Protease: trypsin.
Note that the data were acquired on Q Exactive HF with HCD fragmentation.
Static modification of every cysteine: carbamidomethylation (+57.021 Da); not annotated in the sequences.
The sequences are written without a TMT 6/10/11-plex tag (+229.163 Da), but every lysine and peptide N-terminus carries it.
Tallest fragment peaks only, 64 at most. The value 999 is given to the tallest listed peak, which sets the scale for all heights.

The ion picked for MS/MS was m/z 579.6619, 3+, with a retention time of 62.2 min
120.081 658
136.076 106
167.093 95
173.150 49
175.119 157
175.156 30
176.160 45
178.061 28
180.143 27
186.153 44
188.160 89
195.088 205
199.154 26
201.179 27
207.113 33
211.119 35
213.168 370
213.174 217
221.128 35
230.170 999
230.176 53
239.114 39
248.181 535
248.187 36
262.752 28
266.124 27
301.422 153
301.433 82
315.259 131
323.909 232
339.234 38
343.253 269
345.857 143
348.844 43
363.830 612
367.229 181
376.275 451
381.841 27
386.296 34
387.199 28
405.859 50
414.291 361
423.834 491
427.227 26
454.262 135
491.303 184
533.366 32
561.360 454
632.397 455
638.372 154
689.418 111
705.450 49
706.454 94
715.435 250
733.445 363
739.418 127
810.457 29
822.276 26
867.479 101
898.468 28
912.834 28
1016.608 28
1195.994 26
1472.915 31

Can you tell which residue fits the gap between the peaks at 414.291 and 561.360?
That is a gap of 147.069, so it matches phenylalanine (F) (residue mass 147.068).

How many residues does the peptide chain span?
Length: 12 residues.

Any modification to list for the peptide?
None.

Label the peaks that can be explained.
376.275: y1 +K, 491.303: y2 +D, 638.372: y3 +F, 739.418: y4 +T, 810.457: y5 +A, 867.479: y6 +G, 343.253: b1 +L, 414.291: b2 +A, 561.360: b3 +F, 632.397: b4 +A, 733.445: b5 +T, 715.435: b5-18, 315.259: a1, 386.296: a2, 533.366: a3, 705.450: a5, 167.093: HG-28 internal, 195.088: HG internal, 211.119: TH-28 internal, 239.114: TH internal, 266.124: HGA internal, 120.081: imm. F, 230.170: cleaved tag

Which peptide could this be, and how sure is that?
1. LAFATHGATFDK (prob. 0.99)